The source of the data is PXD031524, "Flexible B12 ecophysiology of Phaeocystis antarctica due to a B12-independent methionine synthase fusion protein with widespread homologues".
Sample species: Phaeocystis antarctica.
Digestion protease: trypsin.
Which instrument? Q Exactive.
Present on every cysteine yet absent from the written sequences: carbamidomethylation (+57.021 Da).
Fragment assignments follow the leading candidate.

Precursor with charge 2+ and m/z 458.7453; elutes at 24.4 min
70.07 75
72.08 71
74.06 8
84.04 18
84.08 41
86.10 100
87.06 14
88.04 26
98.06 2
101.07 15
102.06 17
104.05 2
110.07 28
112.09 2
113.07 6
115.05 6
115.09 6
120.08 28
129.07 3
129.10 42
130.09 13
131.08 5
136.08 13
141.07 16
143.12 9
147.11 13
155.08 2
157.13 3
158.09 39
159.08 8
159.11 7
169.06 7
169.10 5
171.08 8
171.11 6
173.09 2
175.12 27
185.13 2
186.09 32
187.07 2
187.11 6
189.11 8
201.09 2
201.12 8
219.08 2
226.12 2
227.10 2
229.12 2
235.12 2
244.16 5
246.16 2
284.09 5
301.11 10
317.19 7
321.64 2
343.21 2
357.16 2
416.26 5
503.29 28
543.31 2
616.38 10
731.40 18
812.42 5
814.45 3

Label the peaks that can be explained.
175.12 -> y1 +R, 246.16 -> y2 +A, 317.19 -> y3 +A, 416.26 -> y4 +V, 503.29 -> y5 +S, 616.38 -> y6 +I, 731.40 -> y7 +D, 186.09 -> b2 +NA, 301.11 -> b3 +D, 169.06 -> b2-NH3, 284.09 -> b3-NH3, 87.06 -> a1, 158.09 -> a2, 143.12 -> internal VA-CO, 159.08 -> internal AD-CO, 159.11 -> internal SV-CO, 169.10 -> internal SV-H2O, 171.11 -> internal VA, 187.07 -> internal AD, 187.11 -> internal SV, 201.12 -> internal IS, 229.12 -> internal DI, 72.08 -> immonium V, 86.10 -> immonium L/I, 88.04 -> immonium D, 112.09 -> immonium R-NH3

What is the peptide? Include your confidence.
NADISVAAR
How sure: 99%

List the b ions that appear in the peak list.
b2 and b3.